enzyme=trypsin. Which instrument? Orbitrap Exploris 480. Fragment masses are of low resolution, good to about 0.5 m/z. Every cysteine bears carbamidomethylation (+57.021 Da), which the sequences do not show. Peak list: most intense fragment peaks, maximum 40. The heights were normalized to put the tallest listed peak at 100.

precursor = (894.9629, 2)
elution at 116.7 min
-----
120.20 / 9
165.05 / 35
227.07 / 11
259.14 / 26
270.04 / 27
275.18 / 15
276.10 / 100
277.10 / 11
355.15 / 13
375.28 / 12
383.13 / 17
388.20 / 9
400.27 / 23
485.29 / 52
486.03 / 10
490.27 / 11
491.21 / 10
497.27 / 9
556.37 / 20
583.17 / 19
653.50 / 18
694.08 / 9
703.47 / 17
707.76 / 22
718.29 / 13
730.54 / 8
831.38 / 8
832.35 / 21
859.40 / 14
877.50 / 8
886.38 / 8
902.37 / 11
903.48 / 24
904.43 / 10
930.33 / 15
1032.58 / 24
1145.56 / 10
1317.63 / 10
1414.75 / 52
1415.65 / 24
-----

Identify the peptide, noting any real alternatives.
FQVPGDIEAEFAPIGAK 99%

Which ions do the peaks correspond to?
y3 +GAK	275.18
y4 +I	388.20
y5 +P	485.29
y6 +A	556.37
y7 +F	703.47
y8 +E	832.35
y9 +A	903.48
y10 +E	1032.58
y11 +I	1145.56
y13 +GD	1317.63
y14 +P	1414.75
b2 +FQ	276.10
b3 +V	375.28
b2-17	259.14
y9 iso1	904.43
y14 iso1	1415.65